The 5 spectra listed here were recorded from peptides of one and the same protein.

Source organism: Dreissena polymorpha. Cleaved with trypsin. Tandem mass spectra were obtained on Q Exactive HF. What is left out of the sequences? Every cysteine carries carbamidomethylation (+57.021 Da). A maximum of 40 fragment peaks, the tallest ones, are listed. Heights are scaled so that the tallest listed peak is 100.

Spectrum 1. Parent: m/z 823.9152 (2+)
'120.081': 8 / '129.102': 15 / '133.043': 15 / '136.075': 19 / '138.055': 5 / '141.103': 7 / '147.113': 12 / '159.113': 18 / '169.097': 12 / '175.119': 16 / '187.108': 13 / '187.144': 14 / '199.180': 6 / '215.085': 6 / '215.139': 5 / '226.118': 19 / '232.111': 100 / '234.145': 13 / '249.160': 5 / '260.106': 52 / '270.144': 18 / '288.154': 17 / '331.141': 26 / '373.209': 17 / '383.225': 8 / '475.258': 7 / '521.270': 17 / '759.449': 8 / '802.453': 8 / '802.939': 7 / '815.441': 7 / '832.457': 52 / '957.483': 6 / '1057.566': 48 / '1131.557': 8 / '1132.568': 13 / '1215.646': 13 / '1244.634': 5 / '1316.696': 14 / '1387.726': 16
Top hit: CVATGTPQPTLTWSK (99%)
Peak assignments: 129.102: y1-H2O, 133.043: a1, 147.113: y1, 187.144: internal TL-CO, 215.139: internal TL, 226.118: internal PQ, 232.111: a2, 234.145: y2, 260.106: b2, 331.141: b3, 521.270: y4, 815.441: y7-NH3, 832.457: y7, 1057.566: y9, 1215.646: y11, 1316.696: y12, 1387.726: y13

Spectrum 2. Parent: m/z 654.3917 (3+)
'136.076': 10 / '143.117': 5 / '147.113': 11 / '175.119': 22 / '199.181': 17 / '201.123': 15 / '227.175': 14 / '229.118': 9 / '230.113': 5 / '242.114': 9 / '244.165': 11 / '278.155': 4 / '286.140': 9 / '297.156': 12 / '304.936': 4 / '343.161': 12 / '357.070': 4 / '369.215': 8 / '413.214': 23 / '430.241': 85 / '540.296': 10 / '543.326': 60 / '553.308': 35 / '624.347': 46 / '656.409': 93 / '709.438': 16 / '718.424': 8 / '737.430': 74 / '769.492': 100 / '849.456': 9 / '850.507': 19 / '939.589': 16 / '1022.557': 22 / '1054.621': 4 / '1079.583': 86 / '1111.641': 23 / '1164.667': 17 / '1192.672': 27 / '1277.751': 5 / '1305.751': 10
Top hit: RLPADAILGDGILIIPSAR (99%)
Peak assignments: 175.119: y1, 199.181: internal IL-CO, 227.175: internal IL, 286.140: internal LGD, 343.161: internal LGDG, 369.215: b7++, 413.214: y4-NH3, 430.241: y4, 540.296: b11++, 543.326: y5, 553.308: b5, 624.347: b6, 656.409: y6, 709.438: a7, 737.430: b7, 769.492: y7, 850.507: b8, 939.589: y9, 1022.557: b10, 1054.621: y10, 1079.583: b11, 1111.641: y11, 1164.667: a12, 1192.672: b12, 1277.751: a13, 1305.751: b13

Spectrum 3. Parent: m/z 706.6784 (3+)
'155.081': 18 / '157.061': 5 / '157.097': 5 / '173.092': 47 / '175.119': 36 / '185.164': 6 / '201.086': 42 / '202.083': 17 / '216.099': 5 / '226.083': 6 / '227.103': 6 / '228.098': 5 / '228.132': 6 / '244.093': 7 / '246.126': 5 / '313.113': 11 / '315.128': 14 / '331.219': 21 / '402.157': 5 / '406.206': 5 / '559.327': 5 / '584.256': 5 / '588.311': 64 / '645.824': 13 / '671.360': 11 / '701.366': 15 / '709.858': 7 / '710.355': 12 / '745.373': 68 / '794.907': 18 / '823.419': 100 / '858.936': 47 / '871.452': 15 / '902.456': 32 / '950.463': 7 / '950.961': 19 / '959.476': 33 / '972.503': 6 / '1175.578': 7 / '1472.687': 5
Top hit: AENSAGVAQDWTTVEVERR (99%)
Peak assignments: 157.097: internal GV, 173.092: a2, 175.119: y1, 201.086: b2, 202.083: internal NS, 216.099: internal SAG, 226.083: internal EN-H2O, 228.132: internal AGV, 244.093: internal EN, 315.128: b3, 331.219: y2, 402.157: b4, 559.327: y4, 588.311: y9++, 645.824: y10++, 709.858: y11++, 710.355: y11++ M+1, 745.373: y12++, 794.907: y13++, 823.419: y14++, 858.936: y15++, 871.452: y7-NH3, 902.456: y16++, 950.463: y17-H2O++, 950.961: y17-NH3++, 959.476: y17++, 972.503: y8-NH3

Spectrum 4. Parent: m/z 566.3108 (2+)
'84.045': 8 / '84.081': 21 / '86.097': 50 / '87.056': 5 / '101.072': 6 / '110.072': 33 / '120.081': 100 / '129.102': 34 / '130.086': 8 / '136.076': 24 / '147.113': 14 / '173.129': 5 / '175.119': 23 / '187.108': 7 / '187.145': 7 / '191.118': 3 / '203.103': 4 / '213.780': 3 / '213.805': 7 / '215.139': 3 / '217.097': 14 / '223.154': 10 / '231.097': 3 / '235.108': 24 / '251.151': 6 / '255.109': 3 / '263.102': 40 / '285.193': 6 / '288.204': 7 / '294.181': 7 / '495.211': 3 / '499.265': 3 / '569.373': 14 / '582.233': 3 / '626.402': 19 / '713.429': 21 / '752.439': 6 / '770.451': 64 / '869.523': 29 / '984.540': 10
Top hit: FDVGSGPAIIR (99%)
Peak assignments: 86.097: immonium L/I, 120.081: immonium F, 175.119: y1, 235.108: a2, 263.102: b2, 285.193: y5++, 288.204: y2, 569.373: y5, 626.402: y6, 713.429: y7, 752.439: y8-H2O, 770.451: y8, 869.523: y9, 984.540: y10

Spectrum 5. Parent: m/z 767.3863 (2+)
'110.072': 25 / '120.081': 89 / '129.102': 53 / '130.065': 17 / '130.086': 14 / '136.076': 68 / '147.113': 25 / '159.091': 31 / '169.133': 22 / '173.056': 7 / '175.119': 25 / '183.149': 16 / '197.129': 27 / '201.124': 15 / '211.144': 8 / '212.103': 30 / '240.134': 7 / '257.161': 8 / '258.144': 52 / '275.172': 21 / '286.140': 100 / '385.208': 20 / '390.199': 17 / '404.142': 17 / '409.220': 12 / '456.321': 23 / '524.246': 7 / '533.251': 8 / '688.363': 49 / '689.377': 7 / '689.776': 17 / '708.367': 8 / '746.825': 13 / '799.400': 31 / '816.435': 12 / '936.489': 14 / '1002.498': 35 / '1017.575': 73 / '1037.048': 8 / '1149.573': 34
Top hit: DGLVFWQGGALDQK (99%)
Peak assignments: 120.081: immonium F, 129.102: y1-H2O, 130.086: y1-NH3, 147.113: y1, 159.091: immonium W, 173.056: b2, 257.161: y2-H2O, 258.144: a3, 275.172: y2, 286.140: b3, 385.208: b4, 390.199: y3, 688.363: y7, 799.400: y8-NH3, 1002.498: y9, 1149.573: y10

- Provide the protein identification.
  Basement membrane-specific heparan sulfate proteoglycan core protein (DPMN_129146, A0A9D4H579).